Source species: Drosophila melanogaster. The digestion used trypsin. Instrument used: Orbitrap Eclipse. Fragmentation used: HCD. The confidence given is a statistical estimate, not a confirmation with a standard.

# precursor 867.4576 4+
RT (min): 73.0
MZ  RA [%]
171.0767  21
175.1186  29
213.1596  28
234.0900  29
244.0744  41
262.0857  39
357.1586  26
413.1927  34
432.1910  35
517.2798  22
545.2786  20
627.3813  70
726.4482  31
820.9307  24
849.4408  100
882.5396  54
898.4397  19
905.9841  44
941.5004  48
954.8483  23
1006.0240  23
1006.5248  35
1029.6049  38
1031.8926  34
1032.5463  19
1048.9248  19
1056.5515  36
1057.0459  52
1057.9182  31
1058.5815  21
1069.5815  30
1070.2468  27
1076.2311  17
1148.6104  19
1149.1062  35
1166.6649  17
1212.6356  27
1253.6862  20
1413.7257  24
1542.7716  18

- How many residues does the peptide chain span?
  Residue count: 33.

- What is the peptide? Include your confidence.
    C[+57.0215]TLGIADAKLGAAITEAIGVQC[+57.0215]SHFGVVPEILR - confident

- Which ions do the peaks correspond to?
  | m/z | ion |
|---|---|
| 175.1186 | y1 |
| 234.0900 | a2 |
| 244.0744 | b2-18 |
| 262.0857 | b2 |
| 357.1586 | b3-18 |
| 432.1910 | b4 |
| 517.2798 | a5 |
| 545.2786 | b5 |
| 627.3813 | y5 |
| 726.4482 | y6 |
| 820.9307 | y14^2 |
| 849.4408 | y15^2 |
| 882.5396 | y8 |
| 905.9841 | y16^2 |
| 941.5004 | y17^2 |
| 1006.0240 | y18^2 |
| 1006.5248 | y18^2+i |
| 1029.6049 | y9 |
| 1056.5515 | y19^2 |
| 1057.0459 | y19^2+i |
| 1148.6104 | y21^2 |
| 1149.1062 | y21^2+i |
| 1166.6649 | y10 |
| 1212.6356 | y23^2 |
| 1253.6862 | y11 |
| 1413.7257 | y12 |

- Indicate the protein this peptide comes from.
  Nucleolar protein 56 (Nop56, Q8IGT5), residues 92 to 124.

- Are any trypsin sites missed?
  1, C-terminal to K9.

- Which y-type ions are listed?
  y1, y5, y6, y8, y9, y10, y11, y12, y14, y15, y16, y17, y18, y19, y21 and y23.

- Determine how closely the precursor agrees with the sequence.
  That is an error of -2.9 ppm, since the calculated m/z is 867.4601.